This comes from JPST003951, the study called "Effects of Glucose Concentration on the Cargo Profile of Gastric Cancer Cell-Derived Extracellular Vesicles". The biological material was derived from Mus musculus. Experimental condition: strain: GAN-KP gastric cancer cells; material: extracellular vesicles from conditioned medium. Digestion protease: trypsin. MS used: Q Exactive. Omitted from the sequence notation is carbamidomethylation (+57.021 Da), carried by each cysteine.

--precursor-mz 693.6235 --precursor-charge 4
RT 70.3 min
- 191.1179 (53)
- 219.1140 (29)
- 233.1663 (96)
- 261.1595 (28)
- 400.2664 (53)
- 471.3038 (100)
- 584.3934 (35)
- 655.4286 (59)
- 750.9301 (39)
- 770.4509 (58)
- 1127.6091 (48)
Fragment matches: 400.2664 [y3 +PKR] | 471.3038 [y4 +A] | 584.3934 [y5 +I] | 655.4286 [y6 +A] | 770.4509 [y7 +D] | 1127.6091 [y10 +DEL] | 750.9301 [y13^2+ +IFI] | 219.1140 [b2 +AF] | 191.1179 [a2] | 233.1663 [internal IF-CO] | 261.1595 [internal IF]
Assignment: AFEEAEKNAPAIIFIDELDAIAPKR - 90%
Chemical formula: C126H199N31O39; Theoretical neutral mass: 2770.4541 Da; Mass error: +3.9 ppm; Explained intensity: 100%; Bond coverage: 8 of 24; From protein: Transitional endoplasmic reticulum ATPase (Vcp, Q01853); Location: 289-313